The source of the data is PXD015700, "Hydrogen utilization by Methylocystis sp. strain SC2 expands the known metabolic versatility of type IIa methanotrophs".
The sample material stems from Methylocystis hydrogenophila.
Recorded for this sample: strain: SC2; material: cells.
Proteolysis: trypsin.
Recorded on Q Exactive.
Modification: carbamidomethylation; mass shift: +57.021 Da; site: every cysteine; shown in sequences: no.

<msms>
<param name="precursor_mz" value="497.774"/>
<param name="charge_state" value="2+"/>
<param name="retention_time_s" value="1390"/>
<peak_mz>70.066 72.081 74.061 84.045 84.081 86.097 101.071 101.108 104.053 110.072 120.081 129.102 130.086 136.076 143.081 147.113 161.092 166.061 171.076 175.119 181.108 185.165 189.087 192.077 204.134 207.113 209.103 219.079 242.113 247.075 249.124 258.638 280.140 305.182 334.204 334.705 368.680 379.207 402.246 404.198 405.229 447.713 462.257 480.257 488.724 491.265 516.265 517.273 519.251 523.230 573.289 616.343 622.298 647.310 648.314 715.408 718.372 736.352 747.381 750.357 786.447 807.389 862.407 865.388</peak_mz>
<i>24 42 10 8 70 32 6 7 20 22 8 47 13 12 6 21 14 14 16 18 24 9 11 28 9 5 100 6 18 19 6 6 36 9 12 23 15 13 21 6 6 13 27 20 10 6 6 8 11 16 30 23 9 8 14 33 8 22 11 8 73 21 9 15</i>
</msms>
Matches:
  AHAVVDVAGR [0.99]
Monoisotopic mass: 993.5356 Da | Matched intensity: 37% | Bonds covered: 7 of 9 | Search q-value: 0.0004 | Stretches of unproven order: V7-G9
Fragment matches:
* 175.119 = y1
* 402.246 = y4
* 517.273 = y5
* 616.343 = y6
* 715.408 = y7
* 786.447 = y8
* 462.257 = y9++
* 209.103 = b2
* 280.140 = b3
* 379.207 = b4
* 181.108 = a2
* 72.081 = immonium V
* 110.072 = immonium H
Likely also present: TSAYGHFGR (2+), giving b2 189.087, y4 516.265, y5 573.289, y6 736.352, y7 807.389